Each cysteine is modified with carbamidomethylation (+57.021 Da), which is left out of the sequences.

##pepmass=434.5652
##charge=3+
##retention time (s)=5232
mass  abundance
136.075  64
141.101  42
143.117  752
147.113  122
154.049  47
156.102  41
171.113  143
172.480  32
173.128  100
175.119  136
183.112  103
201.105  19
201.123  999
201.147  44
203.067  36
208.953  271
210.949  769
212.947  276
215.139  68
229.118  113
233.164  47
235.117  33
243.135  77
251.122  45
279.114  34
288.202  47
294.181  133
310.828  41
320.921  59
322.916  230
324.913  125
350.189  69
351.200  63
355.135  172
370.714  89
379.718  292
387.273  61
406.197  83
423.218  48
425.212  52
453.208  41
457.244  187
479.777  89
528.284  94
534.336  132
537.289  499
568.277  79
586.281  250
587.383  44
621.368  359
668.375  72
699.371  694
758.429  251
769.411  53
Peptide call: DLDSLHSFVLR - 99%
PTMs: none; Molecular formula: C58H92N16O18; Calculated monoisotopic mass: 1300.6776 Da; Mass error: -2.9 ppm; Matched intensity: 37%; Precursor neutral mass: 1300.674 Da; Order not fixed by the main ion series: D1-L2, S4-L5
Fragment assignments:
- 175.119: y1
- 201.123: a2
- 229.118: b2
- 288.202: y2
- 370.714: y6-H2O^2
- 379.718: y6^2
- 387.273: y3
- 425.212: internal-SLHS
- 453.208: internal-DSLH
- 479.777: y8^2
- 528.284: y9-H2O^2
- 534.336: y4
- 537.289: y9^2
- 621.368: y5
- 758.429: y6

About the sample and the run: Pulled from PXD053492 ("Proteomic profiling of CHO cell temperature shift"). Sample source (organism): Cricetulus griseus. Sample conditions: strain: CHO-K1 (monoclonal antibody producing); material: cells; medium: SFM-II; treatment: temperature shift to 31 °C. Enzyme used for proteolysis: trypsin. For these measurements the instrument was Orbitrap Eclipse and fragmentation was done by HCD.